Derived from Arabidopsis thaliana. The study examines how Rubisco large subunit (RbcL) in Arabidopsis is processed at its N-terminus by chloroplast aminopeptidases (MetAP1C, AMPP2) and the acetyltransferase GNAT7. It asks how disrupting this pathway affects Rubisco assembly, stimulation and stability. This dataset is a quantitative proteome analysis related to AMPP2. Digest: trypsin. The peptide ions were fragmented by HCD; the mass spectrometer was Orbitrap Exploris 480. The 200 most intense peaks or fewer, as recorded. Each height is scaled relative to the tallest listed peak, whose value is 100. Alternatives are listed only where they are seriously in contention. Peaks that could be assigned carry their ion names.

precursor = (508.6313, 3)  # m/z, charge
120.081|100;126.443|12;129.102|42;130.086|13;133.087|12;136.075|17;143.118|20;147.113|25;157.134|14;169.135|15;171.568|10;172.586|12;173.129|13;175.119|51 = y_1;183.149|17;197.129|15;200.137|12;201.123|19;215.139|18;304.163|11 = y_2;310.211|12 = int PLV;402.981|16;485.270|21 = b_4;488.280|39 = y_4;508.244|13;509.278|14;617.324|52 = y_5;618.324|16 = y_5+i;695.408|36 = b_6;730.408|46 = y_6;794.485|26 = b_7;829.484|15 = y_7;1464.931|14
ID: KDQLPLVLEALER
Match probability: 99%
PTMs: none
Chemical formula: C68H118N18O21
Theoretical neutral mass: 1522.8719 Da
Explained intensity: 42%
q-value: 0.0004
Observed mass: 1522.872 Da